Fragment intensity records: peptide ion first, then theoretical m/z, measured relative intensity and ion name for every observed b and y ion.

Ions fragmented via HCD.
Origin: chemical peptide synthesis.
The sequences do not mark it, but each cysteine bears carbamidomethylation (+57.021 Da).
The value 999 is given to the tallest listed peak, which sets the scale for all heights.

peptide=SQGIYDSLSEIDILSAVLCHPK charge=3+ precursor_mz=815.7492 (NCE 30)
147.113 40 y1+
216.098 929 b2+
244.166 350 y2+
273.119 999 b3+
381.224 160 y3+
386.203 180 b4+
541.255 230 y4+
654.339 470 y5+
753.408 370 y6+
791.419 180 y14++
824.445 330 y7+
891.477 210 y16++
911.477 939 y8+
948.990 290 y17++
1024.561 669 y9+
1030.522 569 y18++
1115.575 330 y20++
1137.645 170 y10+
1252.672 549 y11+
1308.595 70 b12+
1365.756 230 y12+
1494.798 70 y13+
1581.830 210 y14+

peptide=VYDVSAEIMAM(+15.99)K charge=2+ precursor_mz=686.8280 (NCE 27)
147.113 60 y1+
263.139 360 b2+
294.148 100 y2+
365.185 190 y3+
378.166 999 b3+
477.234 80 b4+
496.226 230 y4+
564.266 50 b5+
609.310 130 y5+
637.294 30 y11++
738.352 220 y6+
764.346 30 b7+
809.390 310 y7+
877.430 30 b8+
896.422 969 y8+
995.490 300 y9+
1110.517 839 y10+
1273.580 130 y11+

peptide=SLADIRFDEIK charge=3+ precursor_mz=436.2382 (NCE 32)
147.113 699 y1+
201.123 350 b2+
260.197 470 y2+
272.160 20 b3+
389.239 70 y3+
404.222 10 y6++
460.764 999 y7++
504.266 10 y4+
518.277 110 y8++
553.796 639 y9++
610.338 70 y10++
651.335 30 y5+
807.436 10 y6+
920.520 20 y7+
1035.547 20 y8+

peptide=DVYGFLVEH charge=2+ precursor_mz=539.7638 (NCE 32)
156.077 679 y1+
215.103 539 b2+
285.119 609 y2+
322.674 60 y5++
378.166 50 b3+
384.188 490 y3+
432.716 70 y7++
435.187 110 b4+
497.272 370 y4+
644.340 350 y5+
701.362 999 y6+
864.425 809 y7+

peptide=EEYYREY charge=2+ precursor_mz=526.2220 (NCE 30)
182.081 140 y1+
259.092 160 b2+
397.179 240 y5++
467.225 729 y3+
630.288 999 y4+
793.352 959 y5+
922.394 90 y6+

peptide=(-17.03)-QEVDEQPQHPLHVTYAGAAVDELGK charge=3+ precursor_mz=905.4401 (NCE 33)
147.113 360 y1+
204.134 879 y2+
241.082 210 b2+
317.218 440 y3+
340.150 500 b3+
446.261 350 y4+
455.177 999 b4+
561.288 440 y5+
584.220 330 b5+
660.356 280 y6+
715.867 120 y14++
731.393 280 y7+
760.860 80 b13++
811.384 130 b14++
820.936 90 y16++
859.452 440 y9+
889.465 90 y17++
930.489 470 y10+
956.945 90 b17++
992.463 90 b18++
1002.021 200 y19++
1074.449 150 b9+
1093.552 250 y11+
1194.600 420 y12+
1284.585 120 b11+
1293.668 110 y13+
1430.727 90 y14+
1640.864 130 y16+

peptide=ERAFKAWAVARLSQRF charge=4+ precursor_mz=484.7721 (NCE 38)
166.086 579 y1+
286.151 140 b2+
316.679 20 b5++
322.187 50 y2+
352.198 200 b6++
357.188 140 b3+
439.254 110 y7++
450.246 20 y3+
478.277 30 y12+++
480.756 20 b8++
488.788 270 y8++
504.257 240 b4+
524.307 999 y9++
537.278 70 y4+
617.346 689 y10++
632.352 330 b5+
650.362 90 y5+
652.865 400 y11++
703.389 110 b6+
716.912 40 y12++

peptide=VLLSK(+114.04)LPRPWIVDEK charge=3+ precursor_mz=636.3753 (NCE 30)
147.113 50 y1+
213.160 280 b2+
276.155 160 y2+
326.244 20 b3+
391.182 60 y3+
490.251 30 y4+
570.314 90 y9++
626.856 60 y10++
747.925 100 y11++
791.441 509 y12++
847.983 999 y13++
886.467 30 y7+
904.525 170 y14++
1139.621 60 y9+
1304.784 20 b10+

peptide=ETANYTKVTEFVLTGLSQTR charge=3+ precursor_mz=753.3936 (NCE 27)
175.119 77 y1+
231.098 77 b2+
276.167 102 y2+
381.709 51 y7++
404.225 154 y3+
438.251 51 y8++
491.257 384 y4+
561.319 51 y10++
569.275 102 b10++
579.241 51 b5+
604.341 230 y5+
642.809 205 b11++
661.363 999 y6+
680.289 51 b6+
692.343 230 b12++
748.885 51 b13++
762.410 845 y7+
840.470 77 y15++
875.495 512 y8+
907.452 51 b8+
974.563 102 y9+
1008.500 77 b9+
1014.542 51 y18++
1137.542 102 b10+
1284.611 128 b11+
1383.679 128 b12+

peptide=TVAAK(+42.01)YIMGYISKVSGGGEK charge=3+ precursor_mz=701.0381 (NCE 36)
147.113 360 y1+
201.123 999 b2+
272.160 340 b3+
276.155 40 y2+
343.198 50 b4+
390.198 70 y4+
447.220 70 y5+
481.269 60 y10++
534.252 440 y6+
562.801 40 y11++
591.312 60 y12++
633.320 340 y7+
656.832 410 y13++
713.374 160 y14++
761.415 210 y8+
794.906 190 y15++
848.447 629 y9+
879.958 70 y16++
915.477 60 y17++
961.531 440 y10+
1124.595 150 y11+
1181.616 519 y12+
1312.657 519 y13+
1425.741 180 y14+